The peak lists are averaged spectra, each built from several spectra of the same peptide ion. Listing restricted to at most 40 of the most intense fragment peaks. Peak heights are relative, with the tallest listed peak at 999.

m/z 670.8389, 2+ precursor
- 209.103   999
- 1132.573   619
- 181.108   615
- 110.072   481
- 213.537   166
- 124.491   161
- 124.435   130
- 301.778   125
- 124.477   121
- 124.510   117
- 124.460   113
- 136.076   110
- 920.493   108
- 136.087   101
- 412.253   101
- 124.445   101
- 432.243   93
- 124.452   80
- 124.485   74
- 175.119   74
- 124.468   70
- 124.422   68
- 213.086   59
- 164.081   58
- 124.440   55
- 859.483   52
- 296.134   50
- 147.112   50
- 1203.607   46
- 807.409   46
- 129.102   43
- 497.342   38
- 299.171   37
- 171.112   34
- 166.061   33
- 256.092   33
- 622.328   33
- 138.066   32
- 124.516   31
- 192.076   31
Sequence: HAPDINAFATGAR
Conf.: firm, 99%
Mods: none; Chemical formula: C58H89N19O18; Calculated monoisotopic mass: 1339.6633 Da; Share of listed intensity explained: 58%; From protein: Protease HtpX (htpX, P23894); Organism: Escherichia coli; Order not shown by the fragments: P3-D4, N6-A7, F8-A12
Fragment matches:
* 175.119 = y1
* 622.328 = y6
* 807.409 = y8
* 920.493 = y9
* 1132.573 = y11
* 1203.607 = y12
* 209.103 = b2
* 181.108 = a2
* 213.086 = int PD
* 299.171 = int INA
* 110.072 = immonium H

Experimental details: Origin (species): Escherichia coli. Note that fragmentation was by HCD.